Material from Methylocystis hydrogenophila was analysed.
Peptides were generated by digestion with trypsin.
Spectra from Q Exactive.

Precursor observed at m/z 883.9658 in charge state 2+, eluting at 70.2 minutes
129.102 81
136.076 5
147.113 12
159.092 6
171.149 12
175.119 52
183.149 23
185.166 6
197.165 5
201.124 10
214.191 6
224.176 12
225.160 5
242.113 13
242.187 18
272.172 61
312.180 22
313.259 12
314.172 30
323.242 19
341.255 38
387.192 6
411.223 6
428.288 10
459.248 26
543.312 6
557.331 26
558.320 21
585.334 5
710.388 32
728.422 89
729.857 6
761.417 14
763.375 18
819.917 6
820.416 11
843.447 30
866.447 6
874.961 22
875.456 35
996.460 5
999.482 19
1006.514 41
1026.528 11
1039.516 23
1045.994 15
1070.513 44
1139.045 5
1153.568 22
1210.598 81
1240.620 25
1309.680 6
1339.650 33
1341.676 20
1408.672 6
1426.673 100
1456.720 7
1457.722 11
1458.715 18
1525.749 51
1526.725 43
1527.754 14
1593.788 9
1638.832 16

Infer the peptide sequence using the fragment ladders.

Since the precursor at m/z 883.9658 has charge 2+, its neutral mass is 1765.917 Da.

Starting from water plus a proton (19.018), the y series reads from the C-terminus:
y1 175.119: +156.101 = R
y2 312.180: +137.061 = H
y3 459.248: +147.068 = F
y4 558.320: +99.072 = V
y6 728.422: +170.102 = a gap that fits A + V, or G + L/I (order open)
y7 843.447: +115.025 = D
y8 1006.514: +163.067 = Y
y9 1153.568: +147.054 = F
y10 1210.598: +57.030 = G
y11 1339.650: +129.052 = E
y12 1426.673: +87.023 = S
y13 1525.749: +99.076 = V
y14 1638.832: +113.083 = L/I
The whole peptide (MH+) lies 128.09 above the last y ion, matching K

b-ion series, N-terminus onward, starting at 1.007 (a proton):
b2 242.187: +241.180 = a gap that fits K + L/I (order open)
b3 341.255: +99.068 = V
b4 428.288: +87.033 = S
b5 557.331: +129.043 = E
b7 761.417: +204.086 = a gap that fits F + G (order open)
b9 1039.516: +278.099 = a gap that fits D + Y, or F + M (order open)

What the steps support is KLVSEGFYD[gap 170.102]VFHR; they leave the rest open. Each L may be isoleucine.

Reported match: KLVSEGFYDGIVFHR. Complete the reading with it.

170.102: GI, 170.106 by calculation
Whole peptide: calculated 1765.915 Da, measured 1765.917.

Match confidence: 0.99
Fragment ions:
imm Y	136.076
y1	175.119
a2	214.191
b2-H2O	224.176
b2-NH3	225.160
b2	242.187
y2	312.180
a3	313.259
b3-H2O	323.242
b3	341.255
b4	428.288
y3	459.248
b5	557.331
y4	558.320
y6	728.422
b7	761.417
y13++	763.375
y14++	819.917
y14++ M+1	820.416
y7	843.447
p-H2O++	874.961
p-NH3++	875.456
y8	1006.514
b9	1039.516
y9	1153.568
y10	1210.598
y11	1339.650
y12-H2O	1408.672
y12	1426.673
y13	1525.749
y14	1638.832